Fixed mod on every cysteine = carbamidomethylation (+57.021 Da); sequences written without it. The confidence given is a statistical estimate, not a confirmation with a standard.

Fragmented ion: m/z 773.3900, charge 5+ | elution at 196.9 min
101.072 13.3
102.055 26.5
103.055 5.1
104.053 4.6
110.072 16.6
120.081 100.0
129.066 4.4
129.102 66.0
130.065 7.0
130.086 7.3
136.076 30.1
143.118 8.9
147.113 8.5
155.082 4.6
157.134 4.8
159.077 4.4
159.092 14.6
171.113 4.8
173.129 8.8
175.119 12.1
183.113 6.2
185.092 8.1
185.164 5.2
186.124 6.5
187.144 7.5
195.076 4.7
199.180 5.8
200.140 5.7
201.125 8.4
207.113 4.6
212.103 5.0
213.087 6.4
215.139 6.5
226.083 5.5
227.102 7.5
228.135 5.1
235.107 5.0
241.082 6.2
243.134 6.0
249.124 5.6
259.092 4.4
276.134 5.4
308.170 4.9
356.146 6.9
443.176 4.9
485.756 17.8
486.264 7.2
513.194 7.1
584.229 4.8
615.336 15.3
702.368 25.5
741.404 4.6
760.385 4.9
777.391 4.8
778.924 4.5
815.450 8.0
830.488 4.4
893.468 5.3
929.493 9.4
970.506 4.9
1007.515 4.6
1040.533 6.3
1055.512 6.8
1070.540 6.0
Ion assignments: 147.11 is y1 | 615.34 is y5 | 308.17 is y5++ | 702.37 is y6 | 815.45 is y7 | 929.49 is y8 | 129.10 is y1-H2O | 130.09 is y1-NH3 | 1040.53 is y9-NH3 | 213.09 is b2-H2O | 513.19 is b5-H2O | 584.23 is b6-H2O | 1070.54 is b19-H2O++ | 102.06 is a1 | 356.15 is internal PEE | 443.18 is internal SPEE | 101.07 is imm Q | 104.05 is imm M | 120.08 is imm F
Hits:
- ETDNAAIIMKVDKDRQMVVLEEEFQNISPEELK as its M+1 isotope, unlikely
- ETDNAAIIMKVDKDRQ[Deamidated]MVVLEEEFQNISPEELK, unlikely
- ETDNAAIIMKVDKDRQMVVLEEEFQ[Deamidated]NISPEELK, unlikely
Measured neutral mass: 3861.914 Da (M+1 peak)

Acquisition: Source species: Homo sapiens. Conditions of this sample: material: peripheral blood mononuclear cells; treatment: inflammatory stimulation plus dexamethasone; extract: nuclear proteins; method: Q Exactive LC-MS/MS. Enzyme used for proteolysis: trypsin. Frag. method: HCD.